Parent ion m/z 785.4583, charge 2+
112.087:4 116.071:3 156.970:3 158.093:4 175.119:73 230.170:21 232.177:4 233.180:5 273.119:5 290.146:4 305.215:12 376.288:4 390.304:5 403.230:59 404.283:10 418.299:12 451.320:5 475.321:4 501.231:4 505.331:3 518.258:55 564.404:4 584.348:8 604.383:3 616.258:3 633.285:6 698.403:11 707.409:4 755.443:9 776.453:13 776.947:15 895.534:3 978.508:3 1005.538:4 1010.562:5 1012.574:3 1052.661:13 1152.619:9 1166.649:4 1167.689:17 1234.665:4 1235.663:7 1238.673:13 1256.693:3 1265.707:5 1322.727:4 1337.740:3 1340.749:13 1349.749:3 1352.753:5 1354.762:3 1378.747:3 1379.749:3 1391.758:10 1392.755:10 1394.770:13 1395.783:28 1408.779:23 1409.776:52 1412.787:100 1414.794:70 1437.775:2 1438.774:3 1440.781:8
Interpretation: [TMTpro]-LSK[TMTpro]DDIDR 99%
Chemical formula: C55[13C]14H118N14[15N]4O22; Protein: Heat shock-related 70 kDa protein 2 (HSPA2, P54652); Protein positions: 513-520; Measured neutral mass: 1568.902 Da; Order taken from the database: none
Fragment ions:
112.087 4 immonium R-NH3
116.071 3 ?
156.970 3 ?
158.093 4 y1-NH3
175.119 73 y1
230.170 21 ?
232.177 4 ?
233.180 5 ?
273.119 5 y2-NH3
290.146 4 y2
305.215 12 intact tag
376.288 4 ?
390.304 5 a1
403.230 59 y3
404.283 10 ?
418.299 12 b1
451.320 5 ?
475.321 4 ?
501.231 4 y4-NH3
505.331 3 b2
518.258 55 y4
564.404 4 ?
584.348 8 b5++
604.383 3 ?
616.258 3 y5-NH3
633.285 6 y5
698.403 11 b7++
707.409 4 ?
755.443 9 ?
776.453 13 precursor-H2O++
776.947 15 precursor-NH3++
895.534 3 ?
978.508 3 ?
1005.538 4 ?
1010.562 5 ?
1012.574 3 ?
1052.661 13 b4
1152.619 9 y7
1166.649 4 ?
1167.689 17 b5
1234.665 4 ?
1235.663 7 ?
1238.673 13 ?
1256.693 3 ?
1265.707 5 ?
1322.727 4 ?
1337.740 3 ?
1340.749 13 ?
1349.749 3 ?
1352.753 5 ?
1354.762 3 ?
1378.747 3 ?
1379.749 3 ?
1391.758 10 ?
1392.755 10 ?
1394.770 13 ?
1395.783 28 ?
1408.779 23 ?
1409.776 52 ?
1412.787 100 ?
1414.794 70 ?
1437.775 2 ?
1438.774 3 ?
1440.781 8 ?

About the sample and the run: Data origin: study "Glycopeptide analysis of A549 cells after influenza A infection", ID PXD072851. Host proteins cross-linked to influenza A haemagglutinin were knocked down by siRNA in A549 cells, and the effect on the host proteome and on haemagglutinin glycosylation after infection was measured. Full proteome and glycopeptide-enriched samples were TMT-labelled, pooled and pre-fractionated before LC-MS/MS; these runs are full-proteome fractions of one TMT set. The sample: organism: Homo sapiens; influenza A virus; strain: A549; material: cells; fraction: F13. The digestion used trypsin. The data were collected using HCD fragmentation.